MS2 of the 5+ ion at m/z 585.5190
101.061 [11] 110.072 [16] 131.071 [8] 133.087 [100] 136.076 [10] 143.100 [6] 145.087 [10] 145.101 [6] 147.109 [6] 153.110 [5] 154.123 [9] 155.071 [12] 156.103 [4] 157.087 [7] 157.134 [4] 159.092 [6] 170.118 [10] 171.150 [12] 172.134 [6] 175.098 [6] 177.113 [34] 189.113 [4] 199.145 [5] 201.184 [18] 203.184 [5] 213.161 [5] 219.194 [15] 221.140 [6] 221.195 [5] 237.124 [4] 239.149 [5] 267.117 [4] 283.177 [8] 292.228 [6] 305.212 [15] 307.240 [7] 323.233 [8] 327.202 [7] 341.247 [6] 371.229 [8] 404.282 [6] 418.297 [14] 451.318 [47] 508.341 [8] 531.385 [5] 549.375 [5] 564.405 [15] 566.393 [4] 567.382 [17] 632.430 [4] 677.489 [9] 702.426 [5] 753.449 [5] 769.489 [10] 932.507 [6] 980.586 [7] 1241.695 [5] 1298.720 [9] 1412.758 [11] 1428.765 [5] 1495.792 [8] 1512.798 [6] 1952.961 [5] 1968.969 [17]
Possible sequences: unknown

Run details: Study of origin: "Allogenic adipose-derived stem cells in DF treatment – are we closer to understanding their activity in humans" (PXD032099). The biological source of the sample is Homo sapiens. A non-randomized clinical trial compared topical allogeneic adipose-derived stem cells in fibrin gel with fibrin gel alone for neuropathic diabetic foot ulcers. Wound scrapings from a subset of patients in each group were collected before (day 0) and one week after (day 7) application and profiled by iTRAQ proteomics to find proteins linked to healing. Recorded for this sample: material: wound scraping; clinical group: neuropathic diabetic foot ulcer. The proteins were cleaved with trypsin. Instrument for these spectra: Q Exactive. The software merged each recognised isotope cluster into one peak at charge 1.